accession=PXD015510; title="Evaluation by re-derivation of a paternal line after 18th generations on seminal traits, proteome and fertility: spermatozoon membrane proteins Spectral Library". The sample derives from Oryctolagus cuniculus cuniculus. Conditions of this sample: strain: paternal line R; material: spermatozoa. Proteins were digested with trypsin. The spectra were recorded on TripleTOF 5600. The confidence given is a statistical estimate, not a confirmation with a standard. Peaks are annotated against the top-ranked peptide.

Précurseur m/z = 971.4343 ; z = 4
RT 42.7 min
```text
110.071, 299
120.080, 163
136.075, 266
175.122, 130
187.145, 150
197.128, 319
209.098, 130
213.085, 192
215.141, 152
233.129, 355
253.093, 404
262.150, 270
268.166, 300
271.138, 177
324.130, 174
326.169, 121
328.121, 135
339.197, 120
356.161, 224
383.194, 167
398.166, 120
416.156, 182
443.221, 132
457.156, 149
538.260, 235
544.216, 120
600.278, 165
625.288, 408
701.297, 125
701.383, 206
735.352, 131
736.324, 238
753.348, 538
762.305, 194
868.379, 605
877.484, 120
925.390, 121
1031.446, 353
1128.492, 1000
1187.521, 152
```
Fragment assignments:
1128.49  y9
868.38  y7
753.35  y6
625.29  y5
253.09  internal HD
1031.45  y8
197.13  b2-H2O
268.17  b3-H2O
110.07  imm H
262.15  y2
136.08  imm Y
736.32  y6-NH3
538.26  y4
213.09  internal DP
416.16  internal HDY
271.14  internal AAQ
324.13  internal AHD
383.19  internal PVAD
120.08  imm F
215.14  b2
187.15  a2
457.16  internal PDDE
735.35  y6-H2O
175.12  y1
326.17  internal EPV
877.48  b9
339.20  b4-H2O
544.22  internal QYHD
Best match: ITAAQALAHDYFAQYHDPDDEPVADPYDQSFESR (prob. 90%)
PTMs: none | Share of listed intensity explained: 78% | Backbone bonds with an ion: 10 of 33 | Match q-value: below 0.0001 | Observed mass: 3881.708 Da